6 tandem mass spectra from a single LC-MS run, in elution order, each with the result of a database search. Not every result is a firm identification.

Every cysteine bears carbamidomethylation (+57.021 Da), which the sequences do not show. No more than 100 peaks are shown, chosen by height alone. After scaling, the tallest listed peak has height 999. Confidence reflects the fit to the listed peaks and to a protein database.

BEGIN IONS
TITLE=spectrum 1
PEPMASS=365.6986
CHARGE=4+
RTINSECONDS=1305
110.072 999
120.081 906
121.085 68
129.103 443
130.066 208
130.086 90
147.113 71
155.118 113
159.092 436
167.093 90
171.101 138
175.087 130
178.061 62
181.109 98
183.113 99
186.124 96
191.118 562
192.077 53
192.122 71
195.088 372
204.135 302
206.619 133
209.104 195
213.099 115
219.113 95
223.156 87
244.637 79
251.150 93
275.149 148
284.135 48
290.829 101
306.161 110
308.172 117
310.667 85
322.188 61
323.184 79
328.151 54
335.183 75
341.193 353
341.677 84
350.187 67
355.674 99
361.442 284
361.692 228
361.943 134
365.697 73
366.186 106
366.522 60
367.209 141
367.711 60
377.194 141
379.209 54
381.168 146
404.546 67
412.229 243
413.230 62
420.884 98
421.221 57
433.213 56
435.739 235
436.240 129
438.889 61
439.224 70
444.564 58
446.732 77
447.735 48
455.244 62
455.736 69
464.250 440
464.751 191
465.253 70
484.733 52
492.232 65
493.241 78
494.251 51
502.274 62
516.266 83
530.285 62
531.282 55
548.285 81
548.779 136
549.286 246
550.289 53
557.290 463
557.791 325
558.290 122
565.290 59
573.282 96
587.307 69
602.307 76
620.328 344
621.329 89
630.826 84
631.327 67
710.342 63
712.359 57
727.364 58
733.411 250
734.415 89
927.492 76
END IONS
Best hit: KAFWGHLAHAHGK - 99%
Species: Homo sapiens
Matched peaks:
147.113,y(1)
204.135,y(2)
341.193,y(3)
171.101,y(3)(2+)
412.229,y(4)
206.619,y(4)(2+)
549.286,y(5)
275.149,y(5)(2+)
620.328,y(6)
310.667,y(6)(2+)
733.411,y(7)
435.739,y(8)(2+)
290.829,y(8)(3+)
927.492,y(9)
464.250,y(9)(2+)
557.290,y(10)(2+)
630.826,y(11)(2+)
420.884,y(11)(3+)
444.564,y(12)(3+)
727.364,b(6)
350.187,b(9)(3+)
129.103,y(1)-H2O
130.086,y(1)-NH3
186.124,y(2)-H2O
323.184,y(3)-H2O
455.736,y(9)-NH3(2+)
548.779,y(10)-NH3(2+)
183.113,b(2)-NH3
516.266,b(4)-NH3
573.282,b(5)-NH3
710.342,b(6)-NH3
355.674,b(6)-NH3(2+)
361.442,prec-NH3(4+)
365.697,prec(4+)
167.093,int(GH-CO)
181.109,int(AH-CO)
191.118,int(AF-CO)
195.088,int(GH)
209.104,int(AH)
219.113,int(AF)
223.156,int(HL-CO)
251.150,int(HL)
308.172,int(GHL)
322.188,int(HLA)
379.209,int(GHLA)
381.168,int(WGH)
494.251,int(WGHL)
110.072,Imm-H
120.081,Imm-F
159.092,Imm-W
121.085,Imm-F+i
192.122,int(AF-CO)+i
361.692,prec-NH3(4+)+i
361.943,prec-NH3(4+)+2i
413.230,y(4)+i
421.221,y(11)(3+)+i
436.240,y(8)(2+)+i
464.751,y(9)(2+)+i
465.253,y(9)(2+)+2i
550.289,y(5)+i
557.791,y(10)(2+)+i
558.290,y(10)(2+)+2i
621.329,y(6)+i
631.327,y(11)(2+)+i
734.415,y(7)+i

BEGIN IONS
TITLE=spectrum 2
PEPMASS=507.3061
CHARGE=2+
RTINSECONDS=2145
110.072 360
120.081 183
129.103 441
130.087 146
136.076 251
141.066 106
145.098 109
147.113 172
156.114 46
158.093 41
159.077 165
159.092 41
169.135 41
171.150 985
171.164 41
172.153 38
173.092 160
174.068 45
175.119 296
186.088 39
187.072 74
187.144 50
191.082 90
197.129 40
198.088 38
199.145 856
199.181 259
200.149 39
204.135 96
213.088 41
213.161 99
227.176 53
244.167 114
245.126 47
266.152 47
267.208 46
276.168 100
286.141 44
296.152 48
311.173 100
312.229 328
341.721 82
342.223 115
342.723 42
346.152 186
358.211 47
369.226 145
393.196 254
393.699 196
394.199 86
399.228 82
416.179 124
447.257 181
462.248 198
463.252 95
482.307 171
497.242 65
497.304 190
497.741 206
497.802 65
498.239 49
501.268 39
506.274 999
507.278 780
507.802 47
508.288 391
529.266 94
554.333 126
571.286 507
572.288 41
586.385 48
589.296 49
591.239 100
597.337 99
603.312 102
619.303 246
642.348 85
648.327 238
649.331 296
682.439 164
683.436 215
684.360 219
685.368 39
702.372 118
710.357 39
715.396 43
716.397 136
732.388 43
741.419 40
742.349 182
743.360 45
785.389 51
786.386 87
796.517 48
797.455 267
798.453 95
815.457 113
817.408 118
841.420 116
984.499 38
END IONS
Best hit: [+42.0106]-RILQTVNK - 40%; else other - 60%
Matched peaks:
147.113,y(1)
129.103,y(1)-H2O
130.087,y(1)-NH3

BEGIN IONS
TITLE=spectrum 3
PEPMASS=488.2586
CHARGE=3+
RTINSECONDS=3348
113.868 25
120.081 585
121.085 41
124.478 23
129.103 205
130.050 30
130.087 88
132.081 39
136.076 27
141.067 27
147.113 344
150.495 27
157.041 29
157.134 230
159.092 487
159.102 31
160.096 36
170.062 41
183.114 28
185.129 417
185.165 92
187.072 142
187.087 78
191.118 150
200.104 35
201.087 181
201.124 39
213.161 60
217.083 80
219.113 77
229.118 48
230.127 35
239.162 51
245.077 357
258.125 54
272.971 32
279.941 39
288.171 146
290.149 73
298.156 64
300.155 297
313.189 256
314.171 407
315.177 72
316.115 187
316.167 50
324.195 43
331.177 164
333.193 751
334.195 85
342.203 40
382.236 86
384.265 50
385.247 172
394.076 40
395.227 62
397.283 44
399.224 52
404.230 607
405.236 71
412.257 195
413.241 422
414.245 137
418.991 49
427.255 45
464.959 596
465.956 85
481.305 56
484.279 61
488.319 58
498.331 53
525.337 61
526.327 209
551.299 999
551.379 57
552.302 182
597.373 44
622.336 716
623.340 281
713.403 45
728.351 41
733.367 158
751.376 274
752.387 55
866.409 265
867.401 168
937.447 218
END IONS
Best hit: LAQ[+0.9840]VLADEAFAWK - 99%
Species: Homo sapiens
Matched peaks:
147.113,y(1)
333.193,y(2)
404.230,y(3)
551.299,y(4)
622.336,y(5)
751.376,y(6)
866.409,y(7)
937.447,y(8)
185.129,b(2)
314.171,b(3)
413.241,b(4)
526.327,b(5)
129.103,y(1)-H2O
130.087,y(1)-NH3
316.167,y(2)-NH3
733.367,y(6)-H2O
395.227,b(4)-H2O
157.134,a(2)
385.247,a(4)
498.331,a(5)
185.165,int(VL-CO)
187.072,int(AD)
191.118,int(AF-CO)
201.087,int(AQ[+0.9840])
201.124,int(Q[+0.9840]V-CO)
213.161,int(VL)
217.083,int(DE-CO)
219.113,int(AF)
229.118,int(Q[+0.9840]V)
245.077,int(DE)
258.125,int(AW)
290.149,int(AFA)
300.155,int(AQ[+0.9840]V)
316.115,int(ADE)
342.203,int(Q[+0.9840]VL)
399.224,int(VLAD)
120.081,Imm-F
159.092,Imm-W
121.085,Imm-F+i
160.096,Imm-W+i
315.177,b(3)+i
334.195,y(2)+i
405.236,y(3)+i
414.245,b(4)+i
552.302,y(4)+i
623.340,y(5)+i

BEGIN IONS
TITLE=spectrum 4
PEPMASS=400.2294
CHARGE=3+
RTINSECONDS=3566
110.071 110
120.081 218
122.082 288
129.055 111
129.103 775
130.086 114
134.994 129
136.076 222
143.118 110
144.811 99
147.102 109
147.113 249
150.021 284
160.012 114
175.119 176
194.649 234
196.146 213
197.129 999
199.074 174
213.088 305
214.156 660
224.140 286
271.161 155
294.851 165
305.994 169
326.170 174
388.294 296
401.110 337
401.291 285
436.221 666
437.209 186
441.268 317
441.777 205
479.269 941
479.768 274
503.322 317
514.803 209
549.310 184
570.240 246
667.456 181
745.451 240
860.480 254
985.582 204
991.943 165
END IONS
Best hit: QLPDLEDLKK - 99%
Species: Homo sapiens
Matched peaks:
147.113,y(1)
388.294,y(3)
194.649,y(3)(2+)
503.322,y(4)
745.451,y(6)
860.480,y(7)
479.269,y(8)(2+)
129.103,y(1)-H2O
130.086,y(1)-NH3
224.140,b(2)-H2O
436.221,b(4)-H2O
437.209,b(4)-NH3
549.310,b(5)-H2O
214.156,a(2)
213.088,int(PD)
570.240,int(PDLED)
479.768,y(8)(2+)+i

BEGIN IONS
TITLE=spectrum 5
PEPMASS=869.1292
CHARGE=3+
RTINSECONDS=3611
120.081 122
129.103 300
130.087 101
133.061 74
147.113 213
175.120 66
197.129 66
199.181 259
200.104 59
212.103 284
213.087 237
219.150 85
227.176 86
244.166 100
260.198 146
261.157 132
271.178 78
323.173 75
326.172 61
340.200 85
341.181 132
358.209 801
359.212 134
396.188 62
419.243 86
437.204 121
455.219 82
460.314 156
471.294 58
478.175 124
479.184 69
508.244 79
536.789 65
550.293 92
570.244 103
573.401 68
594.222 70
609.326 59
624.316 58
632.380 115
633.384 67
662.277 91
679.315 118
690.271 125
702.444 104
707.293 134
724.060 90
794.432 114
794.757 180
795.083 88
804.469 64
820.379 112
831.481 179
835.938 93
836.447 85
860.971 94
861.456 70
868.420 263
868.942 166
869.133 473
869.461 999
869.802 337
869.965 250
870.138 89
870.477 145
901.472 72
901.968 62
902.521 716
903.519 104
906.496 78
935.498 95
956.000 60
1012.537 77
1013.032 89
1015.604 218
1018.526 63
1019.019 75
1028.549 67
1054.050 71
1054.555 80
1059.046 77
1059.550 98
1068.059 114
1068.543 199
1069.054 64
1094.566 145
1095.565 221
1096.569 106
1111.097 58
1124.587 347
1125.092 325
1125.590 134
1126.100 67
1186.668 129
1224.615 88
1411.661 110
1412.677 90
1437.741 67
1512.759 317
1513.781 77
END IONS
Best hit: [-17.0265]-QLPDLEDLKKQELHMFSVIPNK - 99%
Species: Homo sapiens
Matched peaks:
147.113,y(1)
261.157,y(2)
358.209,y(3)
471.294,y(4)
804.469,y(7)
935.498,y(8)
536.789,y(9)(2+)
906.496,y(15)(2+)
1028.549,y(17)(2+)
437.204,b(4)
550.293,b(5)
835.938,b(14)(2+)
901.472,b(15)(2+)
1018.526,b(17)(2+)
1068.059,b(18)(2+)
1124.587,b(19)(2+)
129.103,y(1)-H2O
130.087,y(1)-NH3
340.200,y(3)-H2O
341.181,y(3)-NH3
1059.046,b(18)-H2O(2+)
197.129,a(2)
869.133,prec(3+)
326.172,int(LPD)
570.244,int(PDLED)
120.081,Imm-F
359.212,y(3)+i
836.447,b(14)(2+)+i
869.461,prec(3+)+i
869.802,prec(3+)+2i
870.138,prec(3+)+3i
901.968,b(15)(2+)+i
1019.019,b(17)(2+)+i
1059.550,b(18)-H2O(2+)+i
1125.092,b(19)(2+)+i
1125.590,b(19)(2+)+2i
1126.100,b(19)(2+)+3i

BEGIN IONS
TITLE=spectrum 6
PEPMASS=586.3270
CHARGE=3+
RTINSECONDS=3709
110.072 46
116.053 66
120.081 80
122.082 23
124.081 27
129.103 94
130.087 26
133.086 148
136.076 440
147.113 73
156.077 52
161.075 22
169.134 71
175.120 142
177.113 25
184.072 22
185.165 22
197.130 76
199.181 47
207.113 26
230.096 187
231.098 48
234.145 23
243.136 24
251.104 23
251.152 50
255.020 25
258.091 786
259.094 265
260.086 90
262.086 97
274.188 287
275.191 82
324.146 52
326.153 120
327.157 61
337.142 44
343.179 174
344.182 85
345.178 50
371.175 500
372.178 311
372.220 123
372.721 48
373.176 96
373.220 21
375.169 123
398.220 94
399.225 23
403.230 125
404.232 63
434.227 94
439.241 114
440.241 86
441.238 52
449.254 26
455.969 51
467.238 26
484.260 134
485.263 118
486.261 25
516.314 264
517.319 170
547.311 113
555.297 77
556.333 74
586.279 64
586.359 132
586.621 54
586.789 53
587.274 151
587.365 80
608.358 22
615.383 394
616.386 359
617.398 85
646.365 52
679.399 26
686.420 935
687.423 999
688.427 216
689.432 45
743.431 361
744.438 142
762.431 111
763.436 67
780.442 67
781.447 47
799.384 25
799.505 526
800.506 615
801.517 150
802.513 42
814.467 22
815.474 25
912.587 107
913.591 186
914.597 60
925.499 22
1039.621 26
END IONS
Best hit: [+42.0106]-VDSKQMNLLAVLEVR - 98%
Species: Homo sapiens
Matched peaks:
175.120,y(1)
274.188,y(2)
403.230,y(3)
516.314,y(4)
615.383,y(5)
686.420,y(6)
799.505,y(7)
912.587,y(8)
275.191,y(2)+i
404.232,y(3)+i
517.319,y(4)+i
Likely interfering peptide: IHFPLATYAPVISAEK/3 at m/z 586.33, with y(1) 147.113, b(2) 251.152, b(3) 398.220, y(4) 434.227, y(5) 547.311, b(5) 608.358, y(7) 743.431, b(7) 780.442, y(8) 814.467

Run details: Material from Homo sapiens was analysed. Proteolysis was carried out with trypsin. Fragmentation | HCD.